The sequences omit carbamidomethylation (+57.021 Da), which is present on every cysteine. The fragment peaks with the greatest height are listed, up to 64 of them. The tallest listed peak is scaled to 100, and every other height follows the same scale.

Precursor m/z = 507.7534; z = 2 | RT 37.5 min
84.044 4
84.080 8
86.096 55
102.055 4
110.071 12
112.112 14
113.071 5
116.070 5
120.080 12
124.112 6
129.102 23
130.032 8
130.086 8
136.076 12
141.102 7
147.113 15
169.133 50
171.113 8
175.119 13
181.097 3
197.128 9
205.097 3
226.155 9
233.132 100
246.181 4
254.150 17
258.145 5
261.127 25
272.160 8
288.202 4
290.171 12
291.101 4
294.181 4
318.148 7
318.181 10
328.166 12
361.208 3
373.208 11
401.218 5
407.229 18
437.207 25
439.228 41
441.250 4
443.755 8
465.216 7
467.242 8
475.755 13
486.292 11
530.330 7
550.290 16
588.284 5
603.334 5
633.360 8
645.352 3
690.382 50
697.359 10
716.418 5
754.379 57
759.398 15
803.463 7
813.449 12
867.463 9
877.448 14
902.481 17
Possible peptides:
1) M[+15.9949]LGYLME[+14.0157]K [fairly confident]
PTMs: oxidation on M1 and methylation on E7
Elemental formula: C45H75N9O13S2
Error: -0.3 ppm
Share of listed intensity explained: 44%
Cleavages seen: 5 of 7
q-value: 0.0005
Protein: Phosphoglycerate kinase (pgk, A0A2D3L615)
Protein positions: 186-193
Order not shown by the fragments: Y4-M6
Marked peaks: 147.113 y1+; 290.171 y2+; 697.359 y5+; 754.379 y6+; 867.463 y7+; 261.127 b2+; 318.148 b3+; 129.102 y1-H2O+; 130.086 y1-NH3+; 272.160 y2-H2O+; 197.128 b2-CH4SO+; 254.150 b3-CH4SO+; 233.132 a2+; 475.755 precursor-CH4SO++; 465.216 internal-GYLM; 84.080 immonium K-NH3; 86.096 immonium L/I; 136.076 immonium Y

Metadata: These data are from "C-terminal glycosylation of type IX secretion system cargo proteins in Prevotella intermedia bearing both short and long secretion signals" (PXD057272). Species of origin: Prevotella intermedia ATCC 25611 = DSM 20706. The sample: strain: ATCC 25611; medium: brain-heart infusion and tryptic soy broth with hemin, vitamin K and cysteine; time: 24 h growth. Proteolysis was carried out with trypsin. Instrument used: Orbitrap Fusion Lumos.